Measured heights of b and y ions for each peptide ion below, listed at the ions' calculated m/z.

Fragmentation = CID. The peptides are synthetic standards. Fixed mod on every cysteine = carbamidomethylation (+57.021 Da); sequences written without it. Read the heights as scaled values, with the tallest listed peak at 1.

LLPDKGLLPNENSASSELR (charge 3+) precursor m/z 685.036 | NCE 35
#1 {227.175, 0.07} = b(2)
#2 {284.179, 0.01} = b(5)²⁺
#3 {288.203, 0.02} = y(2)
#4 {324.228, 0.01} = b(3)
#5 {369.231, 0.01} = b(7)²⁺
#6 {375.193, 0.01} = y(7)²⁺
#7 {417.246, 0.01} = y(3)
#8 {425.773, 0.01} = b(8)²⁺
#9 {432.215, 0.01} = y(8)²⁺
#10 {474.300, 0.01} = b(9)²⁺
#11 {496.736, 0.01} = y(9)²⁺
#12 {504.278, 0.01} = y(4)
#13 {567.350, 0.01} = b(5)
#14 {591.310, 0.04} = y(5)
#15 {595.843, 0.02} = b(11)²⁺
#16 {602.284, 0.32} = y(11)²⁺
#17 {624.372, 0.03} = b(6)
#18 {652.864, 0.02} = b(12)²⁺
#19 {658.826, 0.08} = y(12)²⁺
#20 {662.347, 0.04} = y(6)
#21 {696.380, 0.01} = b(13)²⁺
#22 {731.899, 0.02} = b(14)²⁺
#23 {737.456, 0.05} = b(7)
#24 {749.379, 0.03} = y(7)
#25 {775.415, 0.01} = b(15)²⁺
#26 {807.926, 0.01} = y(15)²⁺
#27 {818.931, 0.01} = b(16)²⁺
#28 {850.540, 0.14} = b(8)
#29 {863.422, 0.03} = y(8)
#30 {865.439, 0.01} = y(16)²⁺
#31 {883.452, 0.01} = b(17)²⁺
#32 {913.966, 1.00} = y(17)²⁺
#33 {970.508, 0.01} = y(18)²⁺
#34 {992.464, 0.01} = y(9)
#35 {1061.635, 0.01} = b(10)
#36 {1106.507, 0.01} = y(10)
#37 {1190.678, 0.01} = b(11)
#38 {1203.560, 0.01} = y(11)
#39 {1304.721, 0.01} = b(12)
#40 {1391.753, 0.01} = b(13)

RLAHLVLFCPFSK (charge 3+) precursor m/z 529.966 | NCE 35
#1 {171.118, 0.01} = b(3)²⁺
#2 {191.110, 0.01} = y(3)²⁺
#3 {234.145, 0.02} = y(2)
#4 {239.637, 0.16} = y(4)²⁺
#5 {239.648, 0.16} = b(4)²⁺
#6 {270.192, 0.03} = b(2)
#7 {296.190, 0.76} = b(5)²⁺
#8 {319.652, 0.01} = y(5)²⁺
#9 {341.230, 0.10} = b(3)
#10 {345.724, 0.99} = b(6)²⁺
#11 {381.213, 0.01} = y(3)
#12 {393.186, 0.06} = y(6)²⁺
#13 {402.266, 0.61} = b(7)²⁺
#14 {449.728, 0.15} = y(7)²⁺
#15 {475.800, 0.09} = b(8)²⁺
#16 {478.266, 1.00} = y(4)
#17 {478.288, 1.00} = b(4)
#18 {499.262, 0.11} = y(8)²⁺
#19 {555.804, 0.10} = y(9)²⁺
#20 {555.816, 0.10} = b(9)²⁺
#21 {591.373, 0.36} = b(5)
#22 {604.342, 0.03} = b(10)²⁺
#23 {624.334, 0.03} = y(10)²⁺
#24 {638.297, 0.27} = y(5)
#25 {677.876, 0.07} = b(11)²⁺
#26 {690.441, 0.19} = b(6)
#27 {721.392, 0.07} = b(12)²⁺
#28 {785.365, 0.70} = y(6)
#29 {803.525, 0.06} = b(7)
#30 {898.449, 0.82} = y(7)
#31 {950.593, 0.02} = b(8)
#32 {997.518, 0.22} = y(8)
#33 {1110.602, 0.02} = y(9)
#34 {1110.624, 0.02} = b(9)

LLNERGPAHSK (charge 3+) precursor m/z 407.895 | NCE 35
#1 {147.113, 0.01} = y(1)
#2 {186.106, 0.01} = y(3)²⁺
#3 {227.175, 0.07} = b(2)
#4 {234.145, 0.01} = y(2)
#5 {270.150, 0.01} = y(5)²⁺
#6 {313.685, 0.01} = b(5)²⁺
#7 {341.218, 0.01} = b(3)
#8 {342.195, 0.01} = b(6)²⁺
#9 {371.204, 0.01} = y(3)
#10 {376.712, 0.01} = y(7)²⁺
#11 {390.722, 0.01} = b(7)²⁺
#12 {426.240, 0.01} = b(8)²⁺
#13 {441.233, 0.03} = y(8)²⁺
#14 {442.241, 0.01} = y(4)
#15 {470.261, 0.01} = b(4)
#16 {494.770, 0.01} = b(9)²⁺
#17 {498.254, 1.00} = y(9)²⁺
#18 {538.286, 0.01} = b(10)²⁺
#19 {539.294, 0.01} = y(5)
#20 {554.797, 0.14} = y(10)²⁺
#21 {596.315, 0.01} = y(6)
#22 {626.362, 0.01} = b(5)
#23 {683.383, 0.01} = b(6)
#24 {752.416, 0.01} = y(7)
#25 {780.436, 0.01} = b(7)
#26 {851.473, 0.01} = b(8)
#27 {988.532, 0.01} = b(9)

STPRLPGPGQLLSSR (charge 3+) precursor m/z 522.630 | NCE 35
#1 {175.095, 0.01} = y(3)²⁺
#2 {175.119, 0.01} = y(1)
#3 {189.087, 0.06} = b(2)
#4 {221.624, 0.01} = b(4)²⁺
#5 {231.637, 0.01} = y(4)²⁺
#6 {262.151, 0.01} = y(2)
#7 {278.166, 0.01} = b(5)²⁺
#8 {286.140, 0.01} = b(3)
#9 {288.179, 0.01} = y(5)²⁺
#10 {326.692, 0.01} = b(6)²⁺
#11 {349.183, 0.07} = y(3)
#12 {352.208, 0.01} = y(6)²⁺
#13 {355.203, 0.01} = b(7)²⁺
#14 {380.719, 0.01} = y(7)²⁺
#15 {403.730, 0.01} = b(8)²⁺
#16 {429.246, 0.04} = y(8)²⁺
#17 {432.240, 0.01} = b(9)²⁺
#18 {442.241, 0.01} = b(4)
#19 {457.756, 0.01} = y(9)²⁺
#20 {462.267, 0.15} = y(4)
#21 {506.283, 0.05} = y(10)²⁺
#22 {552.812, 0.12} = b(11)²⁺
#23 {555.325, 0.03} = b(5)
#24 {562.825, 0.01} = y(11)²⁺
#25 {575.351, 0.08} = y(5)
#26 {609.354, 0.05} = b(12)²⁺
#27 {640.875, 0.01} = y(12)²⁺
#28 {652.870, 0.02} = b(13)²⁺
#29 {689.402, 1.00} = y(13)²⁺
#30 {696.386, 0.01} = b(14)²⁺
#31 {703.410, 0.02} = y(6)
#32 {709.399, 0.02} = b(7)
#33 {739.926, 0.01} = y(14)²⁺
#34 {760.431, 0.01} = y(7)
#35 {806.452, 0.01} = b(8)
#36 {857.484, 0.01} = y(8)
#37 {863.473, 0.01} = b(9)
#38 {914.505, 0.01} = y(9)
#39 {991.532, 0.01} = b(10)
#40 {1011.558, 0.01} = y(10)
#41 {1104.616, 0.01} = b(11)
#42 {1124.642, 0.01} = y(11)

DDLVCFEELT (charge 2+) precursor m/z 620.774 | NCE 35
#1 {231.061, 0.04} = b(2)
#2 {233.150, 0.08} = y(2)
#3 {344.145, 0.50} = b(3)
#4 {362.192, 0.15} = y(3)
#5 {443.214, 0.75} = b(4)
#6 {491.235, 0.50} = y(4)
#7 {603.244, 0.98} = b(5)
#8 {638.303, 0.38} = y(5)
#9 {750.313, 0.74} = b(6)
#10 {798.334, 1.00} = y(6)
#11 {879.355, 0.62} = b(7)
#12 {897.402, 0.15} = y(7)
#13 {1008.398, 0.46} = b(8)
#14 {1010.486, 0.04} = y(8)
#15 {1121.482, 0.62} = b(9)
#16 {1125.513, 0.01} = y(9)

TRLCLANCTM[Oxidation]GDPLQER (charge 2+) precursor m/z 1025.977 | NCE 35
#1 {304.162, 0.01} = y(2)
#2 {371.240, 0.01} = b(3)
#3 {432.220, 0.01} = y(3)
#4 {481.224, 0.01} = y(8)²⁺
#5 {495.236, 0.01} = b(8)²⁺
#6 {531.271, 0.01} = b(4)
#7 {531.748, 0.01} = y(9)²⁺
#8 {545.304, 0.01} = y(4)
#9 {619.278, 0.01} = b(10)²⁺
#10 {642.357, 1.00} = y(5)
#11 {644.355, 0.01} = b(5)
#12 {668.785, 0.01} = y(11)²⁺
#13 {704.303, 0.01} = y(12)²⁺
#14 {705.302, 0.01} = b(12)²⁺
#15 {715.392, 0.01} = b(6)
#16 {753.829, 0.01} = b(13)²⁺
#17 {757.384, 0.01} = y(6)
#18 {810.371, 0.01} = b(14)²⁺
#19 {814.405, 0.01} = y(7)
#20 {829.435, 0.01} = b(7)
#21 {874.400, 0.01} = b(15)²⁺
#22 {897.403, 0.02} = y(15)²⁺
#23 {961.441, 0.11} = y(8)
#24 {975.453, 0.02} = y(16)²⁺
#25 {989.466, 0.04} = b(8)
#26 {1062.488, 0.01} = y(9)
#27 {1090.513, 0.01} = b(9)
#28 {1222.519, 0.01} = y(10)
#29 {1237.549, 0.01} = b(10)
#30 {1294.570, 0.01} = b(11)
#31 {1336.562, 0.01} = y(11)
#32 {1407.599, 0.01} = y(12)
#33 {1409.597, 0.77} = b(12)
#34 {1506.650, 0.01} = b(13)
#35 {1520.683, 0.01} = y(13)
#36 {1619.734, 0.01} = b(14)
#37 {1747.792, 0.01} = b(15)
#38 {1793.798, 0.01} = y(15)
#39 {1876.835, 0.03} = b(16)

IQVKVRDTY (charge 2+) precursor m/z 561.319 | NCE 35
#1 {182.081, 0.03} = y(1)
#2 {235.160, 0.01} = b(4)²⁺
#3 {242.150, 0.48} = b(2)
#4 {283.129, 0.08} = y(2)
#5 {327.166, 0.01} = y(5)²⁺
#6 {341.218, 0.13} = b(3)
#7 {362.745, 0.01} = b(6)²⁺
#8 {391.214, 0.03} = y(6)²⁺
#9 {398.156, 0.01} = y(3)
#10 {420.259, 0.34} = b(7)²⁺
#11 {440.748, 0.26} = y(7)²⁺
#12 {469.313, 0.02} = b(4)
#13 {470.782, 0.13} = b(8)²⁺
#14 {504.777, 0.17} = y(8)²⁺
#15 {554.257, 0.16} = y(4)
#16 {568.382, 0.03} = b(5)
#17 {653.325, 0.43} = y(5)
#18 {724.483, 0.03} = b(6)
#19 {781.420, 0.65} = y(6)
#20 {839.510, 0.12} = b(7)
#21 {880.489, 1.00} = y(7)
#22 {940.557, 0.02} = b(8)
#23 {1008.547, 0.02} = y(8)

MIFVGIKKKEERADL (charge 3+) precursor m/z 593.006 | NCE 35
#1 {245.132, 0.04} = b(2)
#2 {247.129, 0.01} = y(2)
#3 {302.158, 0.01} = y(5)²⁺
#4 {318.166, 0.01} = y(3)
#5 {392.200, 0.04} = b(3)
#6 {395.238, 0.01} = b(7)²⁺
#7 {430.727, 0.03} = y(7)²⁺
#8 {459.286, 0.01} = b(8)²⁺
#9 {474.267, 0.01} = y(4)
#10 {491.269, 0.01} = b(4)
#11 {494.775, 0.02} = y(8)²⁺
#12 {548.290, 0.01} = b(5)
#13 {558.822, 0.01} = y(9)²⁺
#14 {587.854, 0.01} = b(10)²⁺
#15 {603.310, 0.01} = y(5)
#16 {615.364, 0.02} = y(10)²⁺
#17 {643.875, 0.23} = y(11)²⁺
#18 {652.376, 0.01} = b(11)²⁺
#19 {661.374, 0.01} = b(6)
#20 {693.409, 0.17} = y(12)²⁺
#21 {730.426, 0.01} = b(12)²⁺
#22 {732.352, 0.02} = y(6)
#23 {766.943, 1.00} = y(13)²⁺
#24 {789.469, 0.01} = b(7)
#25 {823.458, 0.13} = b(14)²⁺
#26 {823.485, 0.13} = y(14)²⁺
#27 {860.447, 0.02} = y(7)
#28 {917.564, 0.01} = b(8)
#29 {988.542, 0.01} = y(8)
#30 {1045.659, 0.01} = b(9)
#31 {1116.637, 0.01} = y(9)
#32 {1286.743, 0.01} = y(11)

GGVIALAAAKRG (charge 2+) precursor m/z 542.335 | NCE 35
#1 {214.119, 0.16} = b(3)
#2 {232.140, 0.09} = y(2)
#3 {287.177, 0.02} = y(6)²⁺
#4 {327.203, 0.09} = b(4)
#5 {343.719, 0.06} = y(7)²⁺
#6 {360.235, 0.13} = y(3)
#7 {379.238, 0.21} = y(8)²⁺
#8 {398.240, 0.39} = b(5)
#9 {431.272, 0.30} = y(4)
#10 {435.780, 0.52} = y(9)²⁺
#11 {485.314, 0.13} = y(10)²⁺
#12 {502.310, 0.60} = y(5)
#13 {504.819, 0.28} = b(11)²⁺
#14 {511.324, 0.20} = b(6)
#15 {513.825, 0.04} = y(11)²⁺
#16 {573.347, 1.00} = y(6)
#17 {582.361, 0.15} = b(7)
#18 {653.398, 0.12} = b(8)
#19 {686.431, 0.76} = y(7)
#20 {724.435, 0.09} = b(9)
#21 {757.468, 0.75} = y(8)
#22 {852.530, 0.01} = b(10)
#23 {870.552, 0.11} = y(9)
#24 {969.620, 0.01} = y(10)

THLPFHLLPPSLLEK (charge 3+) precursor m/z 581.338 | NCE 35
#1 {195.123, 0.02} = y(3)²⁺
#2 {225.129, 0.01} = b(4)²⁺
#3 {239.114, 0.09} = b(2)
#4 {276.155, 0.01} = y(2)
#5 {295.181, 0.01} = y(5)²⁺
#6 {343.708, 0.01} = y(6)²⁺
#7 {352.198, 0.10} = b(3)
#8 {367.193, 0.36} = b(6)²⁺
#9 {389.239, 0.01} = y(3)
#10 {392.234, 0.28} = y(7)²⁺
#11 {423.735, 0.91} = b(7)²⁺
#12 {448.776, 0.02} = y(8)²⁺
#13 {449.251, 0.02} = b(4)
#14 {480.277, 0.76} = b(8)²⁺
#15 {502.324, 0.01} = y(4)
#16 {505.318, 0.01} = y(9)²⁺
#17 {528.803, 0.03} = b(9)²⁺
#18 {573.848, 0.04} = y(10)²⁺
#19 {577.329, 0.01} = b(10)²⁺
#20 {589.356, 0.01} = y(5)
#21 {596.319, 0.05} = b(5)
#22 {620.846, 0.01} = b(11)²⁺
#23 {647.382, 0.01} = y(11)²⁺
#24 {677.388, 0.01} = b(12)²⁺
#25 {686.408, 0.09} = y(6)
#26 {695.908, 0.21} = y(12)²⁺
#27 {733.378, 0.10} = b(6)
#28 {752.450, 0.61} = y(13)²⁺
#29 {783.461, 1.00} = y(7)
#30 {798.451, 0.03} = b(14)²⁺
#31 {820.980, 0.01} = y(14)²⁺
#32 {846.462, 0.04} = b(7)
#33 {896.545, 0.18} = y(8)
#34 {959.546, 0.12} = b(8)
#35 {1009.629, 0.05} = y(9)
#36 {1056.599, 0.01} = b(9)
#37 {1146.688, 0.01} = y(10)
#38 {1293.757, 0.01} = y(11)
#39 {1353.768, 0.01} = b(12)

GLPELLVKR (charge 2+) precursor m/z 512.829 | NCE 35
#1 {171.113, 0.01} = b(2)
#2 {175.119, 0.01} = y(1)
#3 {258.187, 0.01} = y(4)²⁺
#4 {268.166, 0.01} = b(3)
#5 {303.214, 0.01} = y(2)
#6 {314.729, 0.01} = y(5)²⁺
#7 {379.250, 0.01} = y(6)²⁺
#8 {397.208, 0.01} = b(4)
#9 {402.282, 0.03} = y(3)
#10 {425.773, 0.01} = b(8)²⁺
#11 {427.777, 1.00} = y(7)²⁺
#12 {484.319, 0.01} = y(8)²⁺
#13 {515.366, 0.01} = y(4)
#14 {623.376, 0.01} = b(6)
#15 {628.450, 0.05} = y(5)
#16 {722.445, 0.01} = b(7)
#17 {757.493, 0.02} = y(6)
#18 {850.540, 0.01} = b(8)
#19 {854.546, 0.08} = y(7)
#20 {967.630, 0.01} = y(8)